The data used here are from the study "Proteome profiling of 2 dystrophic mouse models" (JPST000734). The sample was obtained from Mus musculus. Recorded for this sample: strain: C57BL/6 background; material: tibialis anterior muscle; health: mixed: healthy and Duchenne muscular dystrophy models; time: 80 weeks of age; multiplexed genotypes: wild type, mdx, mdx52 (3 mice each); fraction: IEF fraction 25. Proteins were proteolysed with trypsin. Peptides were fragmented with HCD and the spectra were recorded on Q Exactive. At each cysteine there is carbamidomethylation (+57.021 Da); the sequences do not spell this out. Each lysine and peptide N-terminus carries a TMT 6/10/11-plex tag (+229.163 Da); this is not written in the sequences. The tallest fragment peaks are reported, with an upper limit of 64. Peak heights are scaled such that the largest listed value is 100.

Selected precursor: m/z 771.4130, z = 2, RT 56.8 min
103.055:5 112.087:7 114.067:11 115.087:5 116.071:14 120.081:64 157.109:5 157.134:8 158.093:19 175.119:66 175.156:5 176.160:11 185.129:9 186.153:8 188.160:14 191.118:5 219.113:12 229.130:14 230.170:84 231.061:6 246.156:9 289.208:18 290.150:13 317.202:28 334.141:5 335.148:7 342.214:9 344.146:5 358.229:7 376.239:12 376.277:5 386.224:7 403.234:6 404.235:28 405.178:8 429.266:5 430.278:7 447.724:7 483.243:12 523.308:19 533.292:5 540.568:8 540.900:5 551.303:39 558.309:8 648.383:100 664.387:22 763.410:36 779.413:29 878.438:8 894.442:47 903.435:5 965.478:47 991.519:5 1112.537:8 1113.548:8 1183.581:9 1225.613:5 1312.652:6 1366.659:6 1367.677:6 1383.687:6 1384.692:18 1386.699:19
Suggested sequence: SSFIDDAFALAR, probability 99%
Elemental formula: C67[13C]4H109N16[15N]O21 | Calculated mass: 1540.8088 Da | Error: +1.7 ppm | Bonds covered: 11 of 11 | Source protein: Glutamyl aminopeptidase (Enpep, P16406) | Residues whose order the peaks leave open: none
Ions assigned: 112.087 = R-NH3 immonium, 120.081 = F immonium, 157.109 = y1-H2O, 157.134 = int(AL-CO), 158.093 = y1-NH3, 175.119 = y1, 185.129 = int(AL), 191.118 = int(AF-CO), 219.113 = int(AF), 229.130 = y2-NH3, 230.170 = whole tag, 231.061 = int(DD), 246.156 = y2, 289.208 = a1, 290.150 = int(AFA), 317.202 = b1, 334.141 = int(DAF), 342.214 = y3-NH3, 344.146 = int(IDD), 376.239 = a2, 386.224 = b2-H2O, 403.234 = int(AFAL), 404.235 = b2, 405.178 = int(DAFA), 430.278 = y4, 523.308 = a3, 533.292 = b3-H2O, 551.303 = b3, 648.383 = y6, 664.387 = b4, 763.410 = y7, 779.413 = b5, 878.438 = y8, 894.442 = b6, 965.478 = b7, 991.519 = y9, 1112.537 = b8, 1113.548 = b8 isotope, 1183.581 = b9, 1225.613 = y11